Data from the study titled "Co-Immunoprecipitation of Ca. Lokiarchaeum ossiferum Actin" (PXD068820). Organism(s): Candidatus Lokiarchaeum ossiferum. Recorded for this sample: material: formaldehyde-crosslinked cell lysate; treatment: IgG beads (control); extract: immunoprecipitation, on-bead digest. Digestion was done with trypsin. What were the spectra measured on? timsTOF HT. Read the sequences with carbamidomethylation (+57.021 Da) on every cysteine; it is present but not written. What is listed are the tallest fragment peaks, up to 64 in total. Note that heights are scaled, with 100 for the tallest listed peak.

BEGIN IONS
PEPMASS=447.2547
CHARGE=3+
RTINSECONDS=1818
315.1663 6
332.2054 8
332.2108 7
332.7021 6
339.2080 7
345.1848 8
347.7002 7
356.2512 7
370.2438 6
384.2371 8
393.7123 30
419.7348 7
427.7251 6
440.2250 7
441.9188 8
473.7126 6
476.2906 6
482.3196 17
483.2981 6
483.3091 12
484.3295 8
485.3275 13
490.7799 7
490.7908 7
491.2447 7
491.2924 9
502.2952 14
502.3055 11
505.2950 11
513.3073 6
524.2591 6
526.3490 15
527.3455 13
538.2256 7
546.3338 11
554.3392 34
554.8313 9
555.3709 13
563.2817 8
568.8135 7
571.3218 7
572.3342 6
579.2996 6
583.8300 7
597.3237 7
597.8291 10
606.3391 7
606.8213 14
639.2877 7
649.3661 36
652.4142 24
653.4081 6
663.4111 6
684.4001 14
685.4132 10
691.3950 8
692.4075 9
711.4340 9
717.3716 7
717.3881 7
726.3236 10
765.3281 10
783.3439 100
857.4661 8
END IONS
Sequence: GRGIVAHFGLQGK, 0.99
Modified residues: none
Theoretical neutral mass: 1338.7521 Da
Matched intensity: 26%
Backbone bonds with an ion: 7 of 12
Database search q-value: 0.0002
From protein: 2-amino-3-ketobutyrate coenzyme A ligase (NEF87_000165, A0ABY6HKG1)
Species: Candidatus Lokiarchaeum
Neutral mass: 1338.742 Da
Residues whose order the peaks leave open: G1-I4, G9-Q11
Marked peaks:
- 502.2952: y(5)+
- 649.3661: y(6)+ +F
- 393.7123: y(7)++ +H
- 857.4661: y(8)+ +A
- 384.2371: b(4)+
- 483.3091: b(5)+ +V
- 554.3392: b(6)+ +A
- 691.3950: b(7)+ +H
- 419.7348: b(8)++ +F
- 568.8135: b(11)++ +GLQ
- 597.3237: b(12)++ +G
- 315.1663: y(3)-NH3+
- 597.8291: b(12)++ 13C